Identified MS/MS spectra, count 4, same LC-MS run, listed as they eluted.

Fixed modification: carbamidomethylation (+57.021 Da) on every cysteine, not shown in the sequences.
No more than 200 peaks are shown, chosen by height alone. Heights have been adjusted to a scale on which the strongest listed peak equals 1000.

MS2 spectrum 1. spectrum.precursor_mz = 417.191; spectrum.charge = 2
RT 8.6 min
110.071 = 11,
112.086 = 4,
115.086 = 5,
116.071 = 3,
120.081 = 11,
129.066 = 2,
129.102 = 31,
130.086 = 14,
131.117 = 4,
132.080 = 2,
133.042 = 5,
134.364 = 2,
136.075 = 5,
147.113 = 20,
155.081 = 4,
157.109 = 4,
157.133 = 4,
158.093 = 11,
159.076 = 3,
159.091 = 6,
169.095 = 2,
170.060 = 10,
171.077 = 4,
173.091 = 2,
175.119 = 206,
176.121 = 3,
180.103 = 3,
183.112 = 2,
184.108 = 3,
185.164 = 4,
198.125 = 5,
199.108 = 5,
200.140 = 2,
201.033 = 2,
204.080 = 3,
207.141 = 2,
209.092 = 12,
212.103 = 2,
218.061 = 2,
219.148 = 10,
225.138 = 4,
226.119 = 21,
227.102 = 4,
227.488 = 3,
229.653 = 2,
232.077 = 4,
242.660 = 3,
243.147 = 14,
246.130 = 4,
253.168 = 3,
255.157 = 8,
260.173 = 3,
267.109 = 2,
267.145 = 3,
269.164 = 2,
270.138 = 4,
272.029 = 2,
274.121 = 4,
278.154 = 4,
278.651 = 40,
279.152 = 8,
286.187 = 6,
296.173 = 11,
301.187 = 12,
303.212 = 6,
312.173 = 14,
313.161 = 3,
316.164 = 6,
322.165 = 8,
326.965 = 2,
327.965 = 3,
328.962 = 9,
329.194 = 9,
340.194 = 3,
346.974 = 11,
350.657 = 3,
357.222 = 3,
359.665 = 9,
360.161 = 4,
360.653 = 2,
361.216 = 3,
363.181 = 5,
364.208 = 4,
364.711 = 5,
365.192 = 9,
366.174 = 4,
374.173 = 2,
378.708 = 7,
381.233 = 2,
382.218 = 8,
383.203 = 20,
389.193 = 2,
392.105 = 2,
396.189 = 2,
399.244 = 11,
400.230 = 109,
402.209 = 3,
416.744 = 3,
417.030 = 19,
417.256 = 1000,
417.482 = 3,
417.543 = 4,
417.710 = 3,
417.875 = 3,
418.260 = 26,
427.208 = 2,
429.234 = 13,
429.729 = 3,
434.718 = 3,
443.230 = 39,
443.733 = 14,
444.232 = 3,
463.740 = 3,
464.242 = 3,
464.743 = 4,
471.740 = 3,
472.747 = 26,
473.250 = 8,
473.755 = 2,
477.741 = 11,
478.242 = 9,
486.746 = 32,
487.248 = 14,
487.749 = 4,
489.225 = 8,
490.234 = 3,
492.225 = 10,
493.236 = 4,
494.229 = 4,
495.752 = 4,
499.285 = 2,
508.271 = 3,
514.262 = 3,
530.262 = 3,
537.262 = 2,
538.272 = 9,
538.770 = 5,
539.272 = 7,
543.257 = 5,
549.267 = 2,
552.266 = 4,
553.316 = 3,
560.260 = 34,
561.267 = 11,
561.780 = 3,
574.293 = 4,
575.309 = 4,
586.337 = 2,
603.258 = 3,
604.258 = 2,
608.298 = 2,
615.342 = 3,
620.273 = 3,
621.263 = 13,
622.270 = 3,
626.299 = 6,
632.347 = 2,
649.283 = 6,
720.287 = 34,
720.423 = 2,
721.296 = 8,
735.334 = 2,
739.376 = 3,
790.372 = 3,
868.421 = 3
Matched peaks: y1 at 175.12 | y6 at 720.29 | y5 at 560.26 | y3-NH3 at 312.17 | y5 13C at 561.27 | y1-NH3 at 158.09 | y3 at 329.19 | y4 at 489.23 | y6 13C at 721.30 | immonium C(cam) at 133.04 | a2 at 246.13 | b2 at 274.12 | y1-H2O at 157.11 | immonium R-NH3 at 112.09 | y1 13C at 176.12 | internal CAC at 392.11 | y6(2+) at 360.65
Best candidate: ICACPGR
Certainty: 0.95
Alternative assignments: n/a
Mods: only the fixed ones
Matched intensity: 15%
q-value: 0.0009

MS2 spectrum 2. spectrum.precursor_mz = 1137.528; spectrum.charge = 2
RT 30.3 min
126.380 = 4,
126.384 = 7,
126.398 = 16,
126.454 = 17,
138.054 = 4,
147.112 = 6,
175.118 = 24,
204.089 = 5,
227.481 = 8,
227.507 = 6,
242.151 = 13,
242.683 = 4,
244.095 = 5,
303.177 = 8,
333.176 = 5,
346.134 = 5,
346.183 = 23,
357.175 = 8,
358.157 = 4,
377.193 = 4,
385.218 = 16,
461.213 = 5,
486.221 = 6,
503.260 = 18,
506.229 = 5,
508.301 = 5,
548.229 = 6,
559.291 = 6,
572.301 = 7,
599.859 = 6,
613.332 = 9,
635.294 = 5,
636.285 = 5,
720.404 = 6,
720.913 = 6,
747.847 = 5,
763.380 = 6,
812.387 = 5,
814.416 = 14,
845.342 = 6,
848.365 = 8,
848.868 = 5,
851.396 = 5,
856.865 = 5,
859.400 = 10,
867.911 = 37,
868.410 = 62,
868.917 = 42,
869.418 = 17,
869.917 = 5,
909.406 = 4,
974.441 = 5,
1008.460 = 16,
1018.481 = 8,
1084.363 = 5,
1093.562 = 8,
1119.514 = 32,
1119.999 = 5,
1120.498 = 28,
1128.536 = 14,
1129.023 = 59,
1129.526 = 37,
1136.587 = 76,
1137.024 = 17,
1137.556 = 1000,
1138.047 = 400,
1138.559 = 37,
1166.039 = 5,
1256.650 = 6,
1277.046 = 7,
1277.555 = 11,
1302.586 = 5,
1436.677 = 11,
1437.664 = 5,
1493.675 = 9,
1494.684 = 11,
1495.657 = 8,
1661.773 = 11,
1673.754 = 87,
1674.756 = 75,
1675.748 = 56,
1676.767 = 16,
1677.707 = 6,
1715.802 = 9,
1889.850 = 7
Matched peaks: b8-H2O at 868.41 | precursor-NH3(2+) at 1129.02 | precursor-NH3(2+) 13C at 1129.53 | y1 at 175.12 | b8-H2O 13C at 869.42 | b3 at 385.22 | precursor-H2O(2+) at 1128.54 | y14 at 1661.77 | b15 at 1715.80 | b5 at 613.33 | y2 at 303.18 | y8 at 1018.48 | y16 at 1889.85 | y4 at 559.29
Best candidate: RLDVEGSELQEQMAEQQQR
Certainty: 0.90
Alternative assignments: n/a
Mods: none
Matched intensity: 11%
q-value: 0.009
Protein: Myosin heavy chain 14 (MYH14, A0AAA9S4Q7)

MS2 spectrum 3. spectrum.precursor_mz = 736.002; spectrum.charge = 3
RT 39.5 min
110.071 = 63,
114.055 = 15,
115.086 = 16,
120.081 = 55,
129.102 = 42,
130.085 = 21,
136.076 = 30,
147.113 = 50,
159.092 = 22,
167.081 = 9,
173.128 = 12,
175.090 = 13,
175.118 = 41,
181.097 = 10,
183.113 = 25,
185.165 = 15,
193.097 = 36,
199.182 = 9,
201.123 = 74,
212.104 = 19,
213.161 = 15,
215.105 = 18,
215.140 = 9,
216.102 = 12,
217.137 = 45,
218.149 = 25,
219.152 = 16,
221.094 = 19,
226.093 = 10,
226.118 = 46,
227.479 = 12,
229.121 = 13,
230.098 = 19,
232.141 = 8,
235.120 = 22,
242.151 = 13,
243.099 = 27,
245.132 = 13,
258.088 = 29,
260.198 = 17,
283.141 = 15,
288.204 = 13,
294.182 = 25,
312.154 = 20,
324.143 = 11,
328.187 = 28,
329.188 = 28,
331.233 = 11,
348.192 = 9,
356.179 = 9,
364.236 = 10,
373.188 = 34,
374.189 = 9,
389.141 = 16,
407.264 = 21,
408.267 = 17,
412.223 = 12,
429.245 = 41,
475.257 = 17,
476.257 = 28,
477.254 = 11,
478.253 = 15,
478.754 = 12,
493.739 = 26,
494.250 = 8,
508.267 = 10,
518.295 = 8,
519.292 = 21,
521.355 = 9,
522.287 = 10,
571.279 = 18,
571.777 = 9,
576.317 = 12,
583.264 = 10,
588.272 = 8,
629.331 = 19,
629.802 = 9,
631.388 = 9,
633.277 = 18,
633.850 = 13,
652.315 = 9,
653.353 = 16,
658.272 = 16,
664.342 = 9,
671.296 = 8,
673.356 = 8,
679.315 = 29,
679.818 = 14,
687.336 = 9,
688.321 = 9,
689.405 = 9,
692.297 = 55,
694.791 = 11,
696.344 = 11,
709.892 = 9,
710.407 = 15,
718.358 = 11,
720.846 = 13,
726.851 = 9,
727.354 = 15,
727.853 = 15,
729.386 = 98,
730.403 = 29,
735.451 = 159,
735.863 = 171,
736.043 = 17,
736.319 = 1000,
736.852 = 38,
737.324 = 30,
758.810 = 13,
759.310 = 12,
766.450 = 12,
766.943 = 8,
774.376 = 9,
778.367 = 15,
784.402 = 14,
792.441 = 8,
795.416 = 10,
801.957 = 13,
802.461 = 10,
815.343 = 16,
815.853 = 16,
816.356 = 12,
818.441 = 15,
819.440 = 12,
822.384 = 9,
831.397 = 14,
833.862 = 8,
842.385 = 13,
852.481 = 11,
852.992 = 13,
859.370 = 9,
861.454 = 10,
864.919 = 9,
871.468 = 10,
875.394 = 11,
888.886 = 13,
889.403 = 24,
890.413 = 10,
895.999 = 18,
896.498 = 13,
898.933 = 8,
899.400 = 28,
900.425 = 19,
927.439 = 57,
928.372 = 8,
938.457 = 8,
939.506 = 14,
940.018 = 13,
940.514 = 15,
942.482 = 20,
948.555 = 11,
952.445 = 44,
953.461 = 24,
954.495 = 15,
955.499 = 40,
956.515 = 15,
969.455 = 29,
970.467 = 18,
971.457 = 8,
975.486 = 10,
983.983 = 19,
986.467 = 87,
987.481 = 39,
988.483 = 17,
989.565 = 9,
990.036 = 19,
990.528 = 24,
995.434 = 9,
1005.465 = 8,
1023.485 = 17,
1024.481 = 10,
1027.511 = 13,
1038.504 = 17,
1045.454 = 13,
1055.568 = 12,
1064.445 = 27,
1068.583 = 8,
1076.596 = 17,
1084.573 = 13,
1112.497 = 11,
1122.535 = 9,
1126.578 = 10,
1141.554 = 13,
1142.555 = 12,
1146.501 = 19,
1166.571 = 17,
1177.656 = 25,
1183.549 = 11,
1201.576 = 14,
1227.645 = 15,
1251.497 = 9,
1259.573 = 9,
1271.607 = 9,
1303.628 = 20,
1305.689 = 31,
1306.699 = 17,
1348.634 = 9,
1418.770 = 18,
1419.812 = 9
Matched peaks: y6 at 729.39 | y8 at 986.47 | immonium F at 120.08 | a2 at 217.14 | y1 at 175.12 | b3 at 373.19 | y8-NH3 at 969.46 | y8(2+) at 493.74 | y7 at 889.40 | b5 at 633.28 | y8-NH3 13C at 970.47 | y14-H2O(2+) at 778.37 | y11 at 1201.58 | b2 at 245.13 | b9-NH3 at 1045.45 | y11-H2O at 1183.55 | y7 13C at 890.41 | b3 13C at 374.19 | y12 at 1348.63 | b8 at 1005.47 | internal PQFGGT at 588.27
Best candidate: MIQMEPQFGGTPCPETVQR
Certainty: 0.90
Alternative assignments: n/a
Mods: only the fixed ones
Matched intensity: 12%
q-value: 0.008
Protein: Spondin-1 (SPON1, Q9GLX9)

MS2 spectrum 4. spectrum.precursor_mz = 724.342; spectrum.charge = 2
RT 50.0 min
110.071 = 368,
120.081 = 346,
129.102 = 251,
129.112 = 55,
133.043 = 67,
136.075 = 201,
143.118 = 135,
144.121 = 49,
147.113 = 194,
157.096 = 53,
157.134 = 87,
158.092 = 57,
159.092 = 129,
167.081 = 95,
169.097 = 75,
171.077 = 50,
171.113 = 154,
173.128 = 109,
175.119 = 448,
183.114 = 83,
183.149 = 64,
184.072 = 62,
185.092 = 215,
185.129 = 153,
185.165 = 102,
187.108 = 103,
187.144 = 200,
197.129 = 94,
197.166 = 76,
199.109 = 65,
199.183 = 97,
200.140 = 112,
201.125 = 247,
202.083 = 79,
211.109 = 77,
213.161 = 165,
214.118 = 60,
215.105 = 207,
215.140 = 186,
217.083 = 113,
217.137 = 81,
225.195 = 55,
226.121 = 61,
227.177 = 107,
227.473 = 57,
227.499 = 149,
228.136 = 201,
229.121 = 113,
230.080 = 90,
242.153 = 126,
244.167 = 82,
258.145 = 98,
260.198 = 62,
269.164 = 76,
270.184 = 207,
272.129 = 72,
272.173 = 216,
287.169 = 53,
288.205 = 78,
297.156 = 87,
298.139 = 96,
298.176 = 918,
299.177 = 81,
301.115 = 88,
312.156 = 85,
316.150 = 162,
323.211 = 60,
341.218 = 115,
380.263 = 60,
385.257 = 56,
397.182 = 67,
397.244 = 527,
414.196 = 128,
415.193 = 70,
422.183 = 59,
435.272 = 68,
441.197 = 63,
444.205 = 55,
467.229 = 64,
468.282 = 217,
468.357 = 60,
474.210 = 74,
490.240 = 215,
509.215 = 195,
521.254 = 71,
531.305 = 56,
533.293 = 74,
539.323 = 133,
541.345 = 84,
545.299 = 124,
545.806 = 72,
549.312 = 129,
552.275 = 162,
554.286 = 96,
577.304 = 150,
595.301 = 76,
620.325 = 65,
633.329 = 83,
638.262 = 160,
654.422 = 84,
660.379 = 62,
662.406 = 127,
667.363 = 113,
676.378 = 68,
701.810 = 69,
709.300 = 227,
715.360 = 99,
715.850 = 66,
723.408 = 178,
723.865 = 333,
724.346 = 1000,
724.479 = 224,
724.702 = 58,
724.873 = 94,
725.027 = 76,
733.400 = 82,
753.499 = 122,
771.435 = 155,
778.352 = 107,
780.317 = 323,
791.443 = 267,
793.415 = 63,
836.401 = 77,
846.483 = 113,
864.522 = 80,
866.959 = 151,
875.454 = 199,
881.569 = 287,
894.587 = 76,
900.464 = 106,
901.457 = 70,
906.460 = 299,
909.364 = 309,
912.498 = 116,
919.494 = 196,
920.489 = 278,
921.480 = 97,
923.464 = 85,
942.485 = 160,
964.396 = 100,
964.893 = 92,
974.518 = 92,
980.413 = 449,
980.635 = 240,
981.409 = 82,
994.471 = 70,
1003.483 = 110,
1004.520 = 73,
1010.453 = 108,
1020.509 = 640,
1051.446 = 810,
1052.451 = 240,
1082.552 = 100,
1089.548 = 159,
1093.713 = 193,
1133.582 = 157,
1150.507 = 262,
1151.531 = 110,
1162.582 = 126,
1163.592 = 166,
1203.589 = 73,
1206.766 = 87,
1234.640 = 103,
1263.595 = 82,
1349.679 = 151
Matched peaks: precursor(2+) at 724.35 | b3 at 298.18 | y10 at 1051.45 | b4 at 397.24 | y9 at 980.41 | y1 at 175.12 | y8 at 909.36 | y11 at 1150.51 | y10 13C at 1052.45 | y6 at 709.30 | b5 at 468.28 | b2 at 185.09 | a3 at 270.18 | y4 at 509.22 | y5 at 638.26 | b6 at 539.32 | b10-H2O at 921.48 | b2-H2O at 167.08 | y9 13C at 981.41 | y12 at 1263.60 | b3 13C at 299.18 | immonium C(cam) at 133.04 | y3 at 422.18 | y1-NH3 at 158.09 | immonium R at 129.11 | a2 at 157.10
Best candidate: (ac)-AALVAAEAAESCSR
Certainty: 0.99
Alternative assignments: n/a
Mods: acetylation on the N-terminus
Matched intensity: 29%
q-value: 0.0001
Protein: 2-(3-amino-3-carboxypropyl)histidine synthase subunit 1 (DPH1, Q3SYT1)

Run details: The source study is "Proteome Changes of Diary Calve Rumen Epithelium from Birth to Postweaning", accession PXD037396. The sample material stems from Bos taurus. Rumen epithelium ground in liquid nitrogen, lysed in urea buffer, reduced, alkylated, acetone precipitated, trypsin digested and C18 desalted. Label-free nanoLC-MS/MS on a C18 column with a Q Exactive HF, data-dependent top-40 HCD. Sample details: strain: Holstein; material: rumen epithelium. Proteins were cut into peptides with trypsin. Instrument used: Q Exactive HF. Fragmentation used: HCD.